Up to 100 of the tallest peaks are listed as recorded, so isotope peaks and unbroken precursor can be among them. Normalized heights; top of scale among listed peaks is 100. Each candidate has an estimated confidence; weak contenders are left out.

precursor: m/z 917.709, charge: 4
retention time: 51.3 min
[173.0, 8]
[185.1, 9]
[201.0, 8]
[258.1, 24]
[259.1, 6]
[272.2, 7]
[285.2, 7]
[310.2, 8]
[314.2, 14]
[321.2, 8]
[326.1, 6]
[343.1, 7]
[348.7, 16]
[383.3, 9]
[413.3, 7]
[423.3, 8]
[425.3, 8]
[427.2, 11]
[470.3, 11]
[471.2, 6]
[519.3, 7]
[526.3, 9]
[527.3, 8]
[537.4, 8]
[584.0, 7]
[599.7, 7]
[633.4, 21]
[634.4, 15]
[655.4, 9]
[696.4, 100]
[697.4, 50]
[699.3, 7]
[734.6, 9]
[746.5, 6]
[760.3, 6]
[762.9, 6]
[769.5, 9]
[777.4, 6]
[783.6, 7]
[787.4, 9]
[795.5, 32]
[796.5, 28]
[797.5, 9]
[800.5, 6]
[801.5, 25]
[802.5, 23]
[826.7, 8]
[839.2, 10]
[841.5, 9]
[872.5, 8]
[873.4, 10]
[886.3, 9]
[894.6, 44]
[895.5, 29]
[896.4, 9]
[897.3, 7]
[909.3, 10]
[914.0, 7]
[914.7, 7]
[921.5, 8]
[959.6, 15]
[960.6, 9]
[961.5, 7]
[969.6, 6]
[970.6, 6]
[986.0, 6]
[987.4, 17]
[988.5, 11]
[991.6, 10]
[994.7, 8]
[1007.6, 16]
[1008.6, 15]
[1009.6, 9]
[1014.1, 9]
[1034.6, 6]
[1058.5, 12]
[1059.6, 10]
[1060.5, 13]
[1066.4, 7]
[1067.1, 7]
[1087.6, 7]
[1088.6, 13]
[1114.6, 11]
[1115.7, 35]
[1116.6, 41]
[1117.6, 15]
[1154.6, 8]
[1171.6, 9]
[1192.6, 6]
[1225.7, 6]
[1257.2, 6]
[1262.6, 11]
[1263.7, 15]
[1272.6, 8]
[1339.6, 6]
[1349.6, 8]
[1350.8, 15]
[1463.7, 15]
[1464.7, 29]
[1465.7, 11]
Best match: LAELVEEEEETEEAKEESGPPTSFIVVPEVVPR
Estimated probability: 99%
Formula: C161H255N37O60
Monoisotopic mass: 3666.8040 Da
Observed mass: 3666.807 Da
Residues whose order the peaks leave open: L1-A2, E12-E17, S18-G19, P20-F24, P28-E29, P32-R33
Peaks accounted for: 272.2 [y2], 470.3 [y4], 696.4 [y6], 795.5 [y7], 894.6 [y8], 1007.6 [y9], 185.1 [b2], 314.2 [b3], 427.2 [b4], 526.3 [b5], 655.4 [b6], 1171.6 [b10], 1272.6 [b11], 994.7 [b17++], 1066.4 [b19++], 1154.6 [y10 or b21-H2O++], 697.4 [y6 M+1]

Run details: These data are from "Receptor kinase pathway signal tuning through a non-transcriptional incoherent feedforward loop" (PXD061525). This one is from Arabidopsis thaliana. The study asks how CLE45 peptide signalling through the receptor kinase BAM3 regulates its downstream effector MAKR5 in Arabidopsis vascular development. MAKR5-GFP was immunoprecipitated from wild-type or bam3-2 backgrounds after mock or CLE45 treatment in three experiments (roots, seedlings, VISUAL-assay cotyledons). Interactors and MAKR5 phosphorylation were analysed by LC-MS/MS. Recorded for this sample: treatment: CLE45 peptide; material: roots; dose: 20 nM; time: 3 h treatment; extract: anti-GFP immunoprecipitate, gel lane 15-250 kDa. Proteolysis was carried out with trypsin. Instrument | Orbitrap Fusion. Expect fragment mass errors of up to 0.5 m/z.